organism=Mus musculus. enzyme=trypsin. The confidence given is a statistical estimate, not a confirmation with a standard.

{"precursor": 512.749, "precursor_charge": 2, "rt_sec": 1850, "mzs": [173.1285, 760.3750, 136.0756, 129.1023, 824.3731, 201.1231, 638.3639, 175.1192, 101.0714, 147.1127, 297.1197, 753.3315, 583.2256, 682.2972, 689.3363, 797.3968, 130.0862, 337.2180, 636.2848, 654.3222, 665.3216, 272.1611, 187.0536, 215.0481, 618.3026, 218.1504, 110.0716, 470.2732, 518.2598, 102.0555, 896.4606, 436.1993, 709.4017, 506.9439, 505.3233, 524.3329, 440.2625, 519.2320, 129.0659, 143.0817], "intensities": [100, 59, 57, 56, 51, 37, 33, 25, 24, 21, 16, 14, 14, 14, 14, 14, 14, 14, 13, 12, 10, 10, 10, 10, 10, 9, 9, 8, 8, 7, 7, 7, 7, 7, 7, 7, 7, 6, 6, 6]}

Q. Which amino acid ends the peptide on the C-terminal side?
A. The residue is arginine (R).

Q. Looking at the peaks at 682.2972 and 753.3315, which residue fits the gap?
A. A residue mass of 71.0371, that of alanine (A), matches the observed gap of 71.0343.

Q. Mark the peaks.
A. [(175.12, "y1 +R"), (436.20, "y3 +TC(+57.02)"), (583.23, "y4 +M(+15.99)"), (682.30, "y5 +V"), (753.33, "y6 +A"), (824.37, "y7 +A"), (201.12, "b2 +TV"), (272.16, "b3 +A"), (519.23, "y4-CH4SO"), (618.30, "y5-CH4SO"), (689.34, "y6-CH4SO"), (760.38, "y7-CH4SO"), (173.13, "a2")]

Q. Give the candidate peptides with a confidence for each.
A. TVAAVM(+15.99)TC(+57.02)R
Reliability: near certain, 99%

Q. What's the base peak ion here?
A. You are looking at a2 at m/z 173.1285, which corresponds to the first 2 residues (TV), charge 1+, minus CO.